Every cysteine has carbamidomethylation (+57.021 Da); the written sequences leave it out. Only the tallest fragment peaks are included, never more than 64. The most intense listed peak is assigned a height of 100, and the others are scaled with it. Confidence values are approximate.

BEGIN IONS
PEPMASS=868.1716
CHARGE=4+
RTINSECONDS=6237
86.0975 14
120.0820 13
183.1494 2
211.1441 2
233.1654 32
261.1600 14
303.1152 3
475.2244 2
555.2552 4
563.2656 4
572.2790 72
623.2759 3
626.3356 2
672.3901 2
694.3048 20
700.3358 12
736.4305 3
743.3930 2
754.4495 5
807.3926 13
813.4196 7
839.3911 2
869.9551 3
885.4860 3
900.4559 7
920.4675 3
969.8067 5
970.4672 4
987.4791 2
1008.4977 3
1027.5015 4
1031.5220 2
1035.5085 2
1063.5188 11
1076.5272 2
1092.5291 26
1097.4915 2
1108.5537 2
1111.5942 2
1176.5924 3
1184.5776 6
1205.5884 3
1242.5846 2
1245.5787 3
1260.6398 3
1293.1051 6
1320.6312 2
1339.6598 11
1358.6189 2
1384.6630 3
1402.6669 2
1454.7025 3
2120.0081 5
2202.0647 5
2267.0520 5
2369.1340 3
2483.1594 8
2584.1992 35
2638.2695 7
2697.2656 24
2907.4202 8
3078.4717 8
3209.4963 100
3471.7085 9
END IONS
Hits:
1. FIMGNPLLTDTFHADRWDYLYSLQPGGGER - 0.50
2. FIMGNPLLTDTFHADRWDYLYSIQPGGGER - 0.50
Neutral mass: 3468.657 Da
Identified fragments under the best match: 475.2244 (y(5)), 572.2790 (y(6) +P), 700.3358 (y(7) +Q), 813.4196 (y(8) +L), 900.4559 (y(9) +S), 1063.5188 (y(10) +Y), 1176.5924 (y(11) +L), 1339.6598 (y(12) +Y), 1454.7025 (y(13) +D), 2120.0081 (y(18)), 2267.0520 (y(19) +F), 1184.5776 (y(20)++ +T), 2483.1594 (y(21) +D), 2584.1992 (y(22) +T), 2697.2656 (y(23) +L), 2907.4202 (y(25) +PL), 969.8067 (y(25)+++), 3078.4717 (y(27) +GN), 3209.4963 (y(28) +M), 261.1600 (b(2) +FI), 563.2656 (b(5) +MGN), 1008.4977 (b(17)++), 555.2552 (y(6)-NH3), 1320.6312 (b(22)-NH3++), 233.1654 (a(2)), 183.1494 (PL-CO internal), 211.1441 (PL internal), 86.0975 (imm L/I), 120.0820 (imm F)

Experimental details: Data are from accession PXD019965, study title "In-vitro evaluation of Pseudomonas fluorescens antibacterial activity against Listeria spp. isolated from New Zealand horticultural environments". In terms of species, the sample is from Pseudomonas fluorescens. Recorded for this sample: material: cells; medium: BHI broth; time: 24 h growth; extract: whole-cell lysate, tryptic digest. Protein cleavage by trypsin. Note that the instrument was TripleTOF 6600.